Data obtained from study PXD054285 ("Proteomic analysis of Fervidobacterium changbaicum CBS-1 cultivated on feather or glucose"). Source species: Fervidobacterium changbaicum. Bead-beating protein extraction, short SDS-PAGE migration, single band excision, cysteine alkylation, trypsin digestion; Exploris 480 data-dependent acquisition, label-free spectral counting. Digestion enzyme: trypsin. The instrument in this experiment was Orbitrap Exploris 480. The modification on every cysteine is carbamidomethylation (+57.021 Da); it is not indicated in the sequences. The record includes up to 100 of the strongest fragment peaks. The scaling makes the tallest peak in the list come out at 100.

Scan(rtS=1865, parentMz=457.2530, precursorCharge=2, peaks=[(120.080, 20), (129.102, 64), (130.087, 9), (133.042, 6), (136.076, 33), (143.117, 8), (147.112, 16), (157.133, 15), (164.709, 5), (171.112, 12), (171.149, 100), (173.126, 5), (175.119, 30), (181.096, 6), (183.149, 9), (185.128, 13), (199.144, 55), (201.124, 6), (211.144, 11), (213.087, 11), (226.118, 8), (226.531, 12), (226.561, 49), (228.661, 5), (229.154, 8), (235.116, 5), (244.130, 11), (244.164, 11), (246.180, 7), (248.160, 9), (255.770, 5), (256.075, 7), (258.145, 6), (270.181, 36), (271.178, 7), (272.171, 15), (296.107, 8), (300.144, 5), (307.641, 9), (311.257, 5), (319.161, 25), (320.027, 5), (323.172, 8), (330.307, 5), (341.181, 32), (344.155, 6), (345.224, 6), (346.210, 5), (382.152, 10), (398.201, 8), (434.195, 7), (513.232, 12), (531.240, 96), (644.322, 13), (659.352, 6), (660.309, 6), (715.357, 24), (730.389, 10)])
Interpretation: VVALPDKGD
Assignment confidence: 99%
Modifications: none; Calculated monoisotopic mass: 912.4916 Da; Share of listed intensity explained: 42%; Backbone bonds with an ion: 4 of 8; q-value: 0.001; Source protein: MBL fold metallo-hydrolase (CBS1_00610, A0ABX5QPN6); Organism: Fervidobacterium changbaicum
Annotated peaks: a2 at 171.149, b2 at 199.144, b3 at 270.181, y3 at 319.161, internal-PDK at 341.181, internal-PDKG at 398.201, y5-H2O at 513.232, y5 at 531.240, y6 at 644.322, y7 at 715.357